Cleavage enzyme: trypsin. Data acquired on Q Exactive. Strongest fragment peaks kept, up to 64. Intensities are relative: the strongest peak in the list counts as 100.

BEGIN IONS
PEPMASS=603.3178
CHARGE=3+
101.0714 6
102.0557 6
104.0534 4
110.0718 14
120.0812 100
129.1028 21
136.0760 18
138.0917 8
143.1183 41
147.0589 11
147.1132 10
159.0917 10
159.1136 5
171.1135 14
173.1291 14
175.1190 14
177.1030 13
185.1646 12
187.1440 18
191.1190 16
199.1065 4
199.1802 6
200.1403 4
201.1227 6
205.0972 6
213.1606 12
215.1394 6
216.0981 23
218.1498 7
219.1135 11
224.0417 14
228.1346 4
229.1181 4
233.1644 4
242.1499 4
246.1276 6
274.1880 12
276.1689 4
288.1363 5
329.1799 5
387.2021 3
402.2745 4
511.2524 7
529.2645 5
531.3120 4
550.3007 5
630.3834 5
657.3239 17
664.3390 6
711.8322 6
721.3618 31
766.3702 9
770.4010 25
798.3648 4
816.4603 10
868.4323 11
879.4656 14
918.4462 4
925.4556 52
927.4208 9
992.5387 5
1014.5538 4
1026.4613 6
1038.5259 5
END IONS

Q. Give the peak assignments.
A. 101.0714 immonium Q, 102.0557 immonium E, 120.0812 immonium F, 175.1190 y1, 274.1880 y2, 511.2524 b5-H2O, 529.2645 b5, 550.3007 y4, 657.3239 b6, 664.3390 y5, 721.3618 y6, 770.4010 b7, 868.4323 y7, 925.4556 y8, 1038.5259 y9

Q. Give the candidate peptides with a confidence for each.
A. N(deam)GDKIQLIGFGNFEVR (probable)

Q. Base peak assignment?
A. m/z 120.0812 is assigned as immonium F, that is, the immonium ion of phenylalanine.